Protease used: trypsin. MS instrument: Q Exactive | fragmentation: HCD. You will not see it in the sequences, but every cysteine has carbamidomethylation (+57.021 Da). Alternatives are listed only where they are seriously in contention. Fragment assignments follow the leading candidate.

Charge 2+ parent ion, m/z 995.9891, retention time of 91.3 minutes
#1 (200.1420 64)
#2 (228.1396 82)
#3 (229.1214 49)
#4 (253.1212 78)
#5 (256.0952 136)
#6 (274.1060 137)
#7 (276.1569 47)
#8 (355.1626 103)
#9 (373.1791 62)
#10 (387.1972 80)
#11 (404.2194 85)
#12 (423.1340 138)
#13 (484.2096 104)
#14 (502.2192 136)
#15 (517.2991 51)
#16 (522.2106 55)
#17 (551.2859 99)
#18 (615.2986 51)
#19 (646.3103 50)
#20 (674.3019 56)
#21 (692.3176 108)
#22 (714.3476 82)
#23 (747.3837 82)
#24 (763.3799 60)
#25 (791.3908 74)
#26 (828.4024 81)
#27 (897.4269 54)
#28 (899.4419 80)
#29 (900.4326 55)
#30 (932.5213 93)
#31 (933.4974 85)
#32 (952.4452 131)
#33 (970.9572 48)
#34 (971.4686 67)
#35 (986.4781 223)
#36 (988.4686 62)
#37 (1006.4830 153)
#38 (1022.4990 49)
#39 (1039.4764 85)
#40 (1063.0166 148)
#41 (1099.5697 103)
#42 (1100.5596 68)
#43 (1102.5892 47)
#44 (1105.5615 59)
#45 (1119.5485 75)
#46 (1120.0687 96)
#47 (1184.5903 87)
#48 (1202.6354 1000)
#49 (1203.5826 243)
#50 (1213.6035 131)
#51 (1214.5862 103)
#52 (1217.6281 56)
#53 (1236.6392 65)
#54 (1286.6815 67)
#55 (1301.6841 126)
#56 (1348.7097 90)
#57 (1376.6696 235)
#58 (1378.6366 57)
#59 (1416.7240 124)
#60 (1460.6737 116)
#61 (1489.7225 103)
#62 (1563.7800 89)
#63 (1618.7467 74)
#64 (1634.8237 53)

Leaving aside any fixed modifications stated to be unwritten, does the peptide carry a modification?
None to report.

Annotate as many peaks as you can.
y2 276.1569 | y3 404.2194 | y4 551.2859 | y5 714.3476 | y6 828.4024 | y7 899.4419 | y8 986.4781 | y9 1099.5697 | y10 1213.6035 | y11 1376.6696 | y12 1489.7225 | y13 1618.7467 | b3 274.1060 | b4 373.1791 | b5 502.2192 | b6 615.2986 | y3-NH3 387.1972 | b3-H2O 256.0952 | b4-H2O 355.1626 | b5-H2O 484.2096 | b9-NH3 988.4686

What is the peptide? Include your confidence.
DGTVEIYNLSANYFQEK
How sure: 99%

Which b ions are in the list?
b3, b4, b5 and b6.

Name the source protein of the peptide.
U3 small nucleolar RNA-associated protein 4 homolog (UTP4, Q969X6), residues 37 to 53.